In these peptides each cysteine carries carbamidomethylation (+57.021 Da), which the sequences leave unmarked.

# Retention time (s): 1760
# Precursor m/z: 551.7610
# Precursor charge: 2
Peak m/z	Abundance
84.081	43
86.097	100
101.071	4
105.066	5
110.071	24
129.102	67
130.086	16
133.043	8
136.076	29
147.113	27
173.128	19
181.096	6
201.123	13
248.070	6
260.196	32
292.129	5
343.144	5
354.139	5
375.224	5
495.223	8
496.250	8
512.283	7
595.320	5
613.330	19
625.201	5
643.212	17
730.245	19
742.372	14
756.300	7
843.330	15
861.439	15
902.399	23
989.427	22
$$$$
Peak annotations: 84.081 [Imm-K-NH3], 86.097 [Imm-L/I], 110.071 [Imm-H], 129.102 [y1-H2O], 130.086 [y1-NH3], 133.043 [Imm-C(cam)], 147.113 [y1], 173.128 [a2], 201.123 [b2], 248.070 [int(SC)], 260.196 [y2], 343.144 [b3-H2O], 354.139 [int(THD)], 375.224 [y3], 495.223 [y8^2], 512.283 [y4], 595.320 [y5-H2O], 613.330 [y5], 742.372 [y6], 843.330 [b7], 902.399 [y7], 989.427 [y8]
Assignment: LSCETHDLK
How sure: 0.99
Calculated mass: 1101.5125 Da; Error: -4.5 ppm; Cleavages seen: 8 of 8; Neutral mass: 1101.507 Da; Residues the ladder does not order: none

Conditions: For digestion, trypsin was used. Spectrometer: Q Exactive Plus.